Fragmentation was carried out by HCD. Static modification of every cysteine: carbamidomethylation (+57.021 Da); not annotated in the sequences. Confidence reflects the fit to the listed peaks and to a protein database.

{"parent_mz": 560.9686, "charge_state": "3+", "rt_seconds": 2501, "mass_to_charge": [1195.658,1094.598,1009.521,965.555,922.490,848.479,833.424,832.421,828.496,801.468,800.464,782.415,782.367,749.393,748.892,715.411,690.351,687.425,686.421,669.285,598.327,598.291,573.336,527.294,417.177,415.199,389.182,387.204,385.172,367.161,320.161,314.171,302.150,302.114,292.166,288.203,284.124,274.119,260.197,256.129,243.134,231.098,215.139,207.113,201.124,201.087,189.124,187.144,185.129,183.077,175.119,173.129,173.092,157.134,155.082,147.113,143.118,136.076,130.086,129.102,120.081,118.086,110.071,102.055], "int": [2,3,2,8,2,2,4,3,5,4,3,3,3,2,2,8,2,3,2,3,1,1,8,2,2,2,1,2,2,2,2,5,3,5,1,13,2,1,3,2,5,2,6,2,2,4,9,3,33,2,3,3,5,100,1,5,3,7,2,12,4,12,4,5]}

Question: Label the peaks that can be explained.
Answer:
102.055 → imm(E)
110.071 → imm(H)
118.086 → y1
155.082 → internal AT-H2O
157.134 → a2
173.092 → internal AT
183.077 → internal EA-H2O
185.129 → b2
189.124 → y2
201.087 → internal EA
215.139 → internal LE-CO
231.098 → internal TE
243.134 → internal LE
314.171 → b3
527.294 → internal IRQE
598.327 → y10++
690.351 → b12++
715.411 → y6
748.892 → y13++
749.393 → y13++ isotope
782.415 → b14++
828.496 → y7
965.555 → y8
1094.598 → y9

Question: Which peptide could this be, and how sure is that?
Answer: ALEATTEHIRQELAV (99%)

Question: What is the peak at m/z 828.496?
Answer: m/z 828.496 = y7; the last 7 residues (IRQELAV), charge 1+.

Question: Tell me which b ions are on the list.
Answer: b2, b3, b12 and b14.

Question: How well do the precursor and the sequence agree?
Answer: Computed m/z 560.9687, giving -0.2 ppm error.